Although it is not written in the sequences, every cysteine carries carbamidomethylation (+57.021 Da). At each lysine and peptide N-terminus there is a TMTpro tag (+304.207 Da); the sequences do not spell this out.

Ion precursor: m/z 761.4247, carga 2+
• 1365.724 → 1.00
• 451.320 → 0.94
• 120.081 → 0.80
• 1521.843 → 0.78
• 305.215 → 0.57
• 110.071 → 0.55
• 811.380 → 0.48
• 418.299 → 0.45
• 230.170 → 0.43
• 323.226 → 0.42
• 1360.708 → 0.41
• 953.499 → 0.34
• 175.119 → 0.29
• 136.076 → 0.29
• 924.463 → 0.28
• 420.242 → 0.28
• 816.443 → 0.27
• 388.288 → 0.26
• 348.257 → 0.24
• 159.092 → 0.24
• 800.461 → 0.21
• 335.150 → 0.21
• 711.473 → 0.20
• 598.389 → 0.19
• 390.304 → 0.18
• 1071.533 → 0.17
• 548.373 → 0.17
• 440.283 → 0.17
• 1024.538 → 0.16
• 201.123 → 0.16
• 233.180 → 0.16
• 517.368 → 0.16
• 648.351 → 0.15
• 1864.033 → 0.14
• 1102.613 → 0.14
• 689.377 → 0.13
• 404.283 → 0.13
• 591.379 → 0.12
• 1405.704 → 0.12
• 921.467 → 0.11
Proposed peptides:
1. DFEDLFK [98%]
Explained intensity: 39%
Bond coverage: 4 of 6
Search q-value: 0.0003
Precursor neutral mass: 1520.835 Da
Residues the ladder does not order: F2-D4
Peak annotations:
• 1365.724 → 1.00 unknown
• 451.320 → 0.94 y1
• 120.081 → 0.80 immonium F
• 1521.843 → 0.78 precursor
• 305.215 → 0.57 tag ion
• 110.071 → 0.55 unknown
• 811.380 → 0.48 b4
• 418.299 → 0.45 unknown
• 230.170 → 0.43 unknown
• 323.226 → 0.42 unknown
• 1360.708 → 0.41 unknown
• 953.499 → 0.34 unknown
• 175.119 → 0.29 unknown
• 136.076 → 0.29 unknown
• 924.463 → 0.28 b5
• 420.242 → 0.28 b1
• 816.443 → 0.27 unknown
• 388.288 → 0.26 unknown
• 348.257 → 0.24 unknown
• 159.092 → 0.24 unknown
• 800.461 → 0.21 unknown
• 335.150 → 0.21 unknown
• 711.473 → 0.20 y3
• 598.389 → 0.19 y2
• 390.304 → 0.18 unknown
• 1071.533 → 0.17 b6
• 548.373 → 0.17 unknown
• 440.283 → 0.17 unknown
• 1024.538 → 0.16 unknown
• 201.123 → 0.16 unknown
• 233.180 → 0.16 unknown
• 517.368 → 0.16 unknown
• 648.351 → 0.15 unknown
• 1864.033 → 0.14 unknown
• 1102.613 → 0.14 y6
• 689.377 → 0.13 unknown
• 404.283 → 0.13 unknown
• 591.379 → 0.12 unknown
• 1405.704 → 0.12 unknown
• 921.467 → 0.11 unknown

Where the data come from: Species of origin: Rattus norvegicus. Sample details: material: hippocampus; time: young adult (8 weeks old at start); tmt mix: ethanol gavage and water gavage rats; fraction: 2. The protease here was trypsin. MS instrument: Q Exactive HF.